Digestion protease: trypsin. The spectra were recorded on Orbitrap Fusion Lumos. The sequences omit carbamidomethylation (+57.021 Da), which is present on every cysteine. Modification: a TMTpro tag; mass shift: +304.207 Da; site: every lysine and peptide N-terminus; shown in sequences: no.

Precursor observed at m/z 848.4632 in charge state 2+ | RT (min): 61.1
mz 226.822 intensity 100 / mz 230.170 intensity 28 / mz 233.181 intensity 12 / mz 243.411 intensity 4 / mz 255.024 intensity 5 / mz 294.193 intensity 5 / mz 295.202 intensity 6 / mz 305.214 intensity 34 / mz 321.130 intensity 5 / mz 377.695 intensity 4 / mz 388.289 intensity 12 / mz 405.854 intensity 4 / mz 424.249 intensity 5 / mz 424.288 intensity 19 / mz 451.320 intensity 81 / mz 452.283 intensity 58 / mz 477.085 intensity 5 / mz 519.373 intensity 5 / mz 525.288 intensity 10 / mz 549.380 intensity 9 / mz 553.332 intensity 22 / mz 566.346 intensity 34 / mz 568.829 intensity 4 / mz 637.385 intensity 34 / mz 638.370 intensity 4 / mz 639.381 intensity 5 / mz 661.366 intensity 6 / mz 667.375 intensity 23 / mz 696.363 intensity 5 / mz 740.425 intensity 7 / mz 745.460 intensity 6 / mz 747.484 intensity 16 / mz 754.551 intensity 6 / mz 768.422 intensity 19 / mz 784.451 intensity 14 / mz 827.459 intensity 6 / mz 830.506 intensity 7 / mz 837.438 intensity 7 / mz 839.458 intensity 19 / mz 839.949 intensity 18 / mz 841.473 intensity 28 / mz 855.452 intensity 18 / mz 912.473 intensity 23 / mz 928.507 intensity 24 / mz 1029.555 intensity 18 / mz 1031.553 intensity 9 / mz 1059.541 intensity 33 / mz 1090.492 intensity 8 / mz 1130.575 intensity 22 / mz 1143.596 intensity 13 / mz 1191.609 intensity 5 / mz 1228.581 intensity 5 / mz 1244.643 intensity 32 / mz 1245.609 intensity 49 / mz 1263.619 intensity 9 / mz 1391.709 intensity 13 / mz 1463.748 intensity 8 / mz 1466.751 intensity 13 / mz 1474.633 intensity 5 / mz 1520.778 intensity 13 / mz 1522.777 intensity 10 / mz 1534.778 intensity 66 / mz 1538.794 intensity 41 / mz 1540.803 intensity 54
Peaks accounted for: 451.320 [y1]; 452.283 [b1]; 1245.609 [b9]; 305.214 [whole tag]; 637.385 [y3]; 566.346 [y2]; 1059.541 [b7]; 1244.643 [y9]; 841.473 [y5]; 928.507 [y6]; 667.375 [b3]; 912.473 [b6]; 1130.575 [b8]; 553.332 [b2]; 839.458 [parent-H2O²⁺]; 768.422 [b4]; 424.288 [a1]; 839.949 [parent-NH3²⁺]; 855.452 [b5]; 1029.555 [y7]; 784.451 [y4]; 1143.596 [y8]; 1031.553 [a7]; 740.425 [a4]; 837.438 [b5-H2O]; 827.459 [a5]; 1228.581 [b9-NH3]; 639.381 [a3]
First choice: FTNTSGFAN[Deamidated]K (99%)
Modifications: deamidation on N9
Mass error: -0.4 ppm
Matched intensity: 56%
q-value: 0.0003
Neutral mass: 1694.912 Da